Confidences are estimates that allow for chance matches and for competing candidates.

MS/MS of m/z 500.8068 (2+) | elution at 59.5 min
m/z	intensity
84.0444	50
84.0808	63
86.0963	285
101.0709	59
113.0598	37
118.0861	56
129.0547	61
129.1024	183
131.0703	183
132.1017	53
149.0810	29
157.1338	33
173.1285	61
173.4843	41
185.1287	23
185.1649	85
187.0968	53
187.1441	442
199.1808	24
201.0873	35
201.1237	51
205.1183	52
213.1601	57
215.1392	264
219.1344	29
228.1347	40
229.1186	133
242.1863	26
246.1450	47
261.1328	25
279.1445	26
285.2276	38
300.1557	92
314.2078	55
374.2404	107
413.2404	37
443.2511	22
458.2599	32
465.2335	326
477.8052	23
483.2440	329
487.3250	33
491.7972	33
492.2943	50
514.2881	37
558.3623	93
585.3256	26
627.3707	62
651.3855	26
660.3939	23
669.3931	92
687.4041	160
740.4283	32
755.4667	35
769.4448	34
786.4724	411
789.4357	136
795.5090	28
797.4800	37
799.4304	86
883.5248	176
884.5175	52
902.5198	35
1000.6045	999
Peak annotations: 118.09 = y1, 246.15 = y2, 374.24 = y3, 487.33 = y4, 558.36 = y5, 687.40 = y6, 786.47 = y7, 215.14 = b2, 314.21 = b3, 443.25 = b4, 514.29 = b5, 627.37 = b6, 755.47 = b7, 883.52 = b8, 228.13 = y2-H2O, 229.12 = y2-NH3, 669.39 = y6-H2O, 769.44 = y7-NH3, 187.14 = a2, 491.80 = precursor-H2O²⁺, 492.29 = precursor-NH3²⁺, 1000.60 = precursor, 157.13 = internal-AI-CO, 185.13 = internal-AI, 201.09 = internal-EA, 242.19 = internal-IK, 300.16 = internal-VEA, 413.24 = internal-LVEA, 84.04 = imm(E-H2O), 84.08 = imm(K-NH3), 86.10 = imm(L/I), 101.07 = imm(Q)
Hits:
  TLVEAIKQV (prob. 0.99)
Theoretical neutral mass: 999.5964 Da | Precursor mass error: +2.6 ppm | Bonds covered: 7 of 8 | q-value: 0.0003 | Protein: Helicase MOV-10 (MOV10, Q9HCE1) | Position in protein: 533-541 | Species: Homo sapiens
Likely also present: VLEDKVLSV, 2+, precursor 501.30. Ions: 205.12 = y2, 213.16 = b2, 585.33 = b5, 660.39 = y6, 789.44 = y7, 797.48 = b7, 902.52 = y8

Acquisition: The sample analysed here came from Homo sapiens. Recorded for this sample: run type: fraction series; strain: SK-N-MC expressing HLA-A*02:01; material: cells; health: Ewing sarcoma; treatment: untreated; extract: HLA class I peptides (bb7.2 immunoprecipitation); fraction: 10. Enzyme: none (no digestion step). Acquisition was done on Orbitrap Fusion.